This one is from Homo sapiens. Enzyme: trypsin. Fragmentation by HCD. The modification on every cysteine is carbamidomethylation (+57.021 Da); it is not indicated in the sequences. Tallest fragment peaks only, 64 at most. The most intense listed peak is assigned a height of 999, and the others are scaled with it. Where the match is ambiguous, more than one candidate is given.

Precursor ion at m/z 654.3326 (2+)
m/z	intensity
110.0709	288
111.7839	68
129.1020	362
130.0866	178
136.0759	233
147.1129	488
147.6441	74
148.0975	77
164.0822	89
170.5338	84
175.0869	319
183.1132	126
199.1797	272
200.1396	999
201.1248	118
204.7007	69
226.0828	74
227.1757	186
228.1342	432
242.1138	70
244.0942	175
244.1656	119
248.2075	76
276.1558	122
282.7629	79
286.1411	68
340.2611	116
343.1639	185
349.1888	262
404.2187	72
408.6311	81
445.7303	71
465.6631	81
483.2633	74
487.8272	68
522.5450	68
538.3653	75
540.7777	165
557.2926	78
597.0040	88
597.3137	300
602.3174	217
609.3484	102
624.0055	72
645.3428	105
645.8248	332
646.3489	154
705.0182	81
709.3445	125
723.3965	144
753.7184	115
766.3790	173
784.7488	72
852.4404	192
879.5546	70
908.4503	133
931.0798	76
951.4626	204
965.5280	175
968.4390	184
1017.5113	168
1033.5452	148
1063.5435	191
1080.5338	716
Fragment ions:
| m/z | ion |
|---|---|
| 147.1129 | y1 |
| 276.1558 | y2 |
| 404.2187 | y3 |
| 483.2633 | y7 2+ |
| 1080.5338 | y8 |
| 540.7777 | y8 2+ |
| 597.3137 | y9 2+ |
| 228.1342 | b2 |
| 343.1639 | b3 |
| 129.1020 | y1-H2O |
| 130.0866 | y1-NH3 |
| 200.1396 | a2 |
| 645.8248 | precursor-NH3 2+ |
| 136.0759 | immonium Y |
Rank 1: NLDLERYQEK [almost certain]
Modified residues: none
Formula: C56H90N16O20
Monoisotopic mass: 1306.6517 Da
Precursor error: -0.8 ppm
Share of listed intensity explained: 42%
Order not fixed by the main ion series: L4-Y7